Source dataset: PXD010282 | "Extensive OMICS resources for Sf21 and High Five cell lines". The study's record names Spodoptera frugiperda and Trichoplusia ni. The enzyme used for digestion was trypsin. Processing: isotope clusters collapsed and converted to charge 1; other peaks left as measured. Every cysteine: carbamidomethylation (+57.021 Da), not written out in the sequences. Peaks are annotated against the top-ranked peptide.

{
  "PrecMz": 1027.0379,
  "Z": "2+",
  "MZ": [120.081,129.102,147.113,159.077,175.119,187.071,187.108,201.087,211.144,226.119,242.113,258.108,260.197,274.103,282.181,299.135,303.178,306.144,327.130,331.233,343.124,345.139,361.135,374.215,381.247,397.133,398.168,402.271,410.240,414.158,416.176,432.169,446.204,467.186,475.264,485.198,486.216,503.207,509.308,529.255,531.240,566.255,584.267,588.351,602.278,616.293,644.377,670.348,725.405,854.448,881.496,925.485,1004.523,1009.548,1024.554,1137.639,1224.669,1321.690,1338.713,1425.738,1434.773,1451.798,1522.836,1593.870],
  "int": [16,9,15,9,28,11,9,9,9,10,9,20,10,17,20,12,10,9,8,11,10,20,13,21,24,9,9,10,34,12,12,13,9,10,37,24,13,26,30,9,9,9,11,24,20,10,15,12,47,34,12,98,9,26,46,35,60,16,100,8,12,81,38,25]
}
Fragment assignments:
y1 +R: 175.12
y2 +Q: 303.18
y3 +A: 374.22
y4 +T: 475.26
y5 +L: 588.35
y6 +H: 725.41
y7 +E: 854.45
y8 +A: 925.49
y9 +V: 1024.55
y10 +L: 1137.64
y11 +S: 1224.67
y12 +N: 1338.71
y13 +L: 1451.80
y14 +A: 1522.84
y15 +A: 1593.87
b2 +VS: 187.11
b6: 531.24
b7 +A: 602.28
y12-17: 1321.69
y13-17: 1434.77
b7-18: 584.27
int GE-28: 159.08
int GE: 187.07
int EA: 201.09
int GEA: 258.11
int SGE: 274.10
int SGEA: 345.14
int SSGE: 361.14
Peptide call: VSSGEAALNSLVAEHLTAQR [near certain]
PTMs: none | Chemical formula: C86H145N27O31 | Mass error: +0.6 ppm | Cleavages seen: 16 of 19 | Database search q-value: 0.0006 | Precursor neutral mass: 2052.061 Da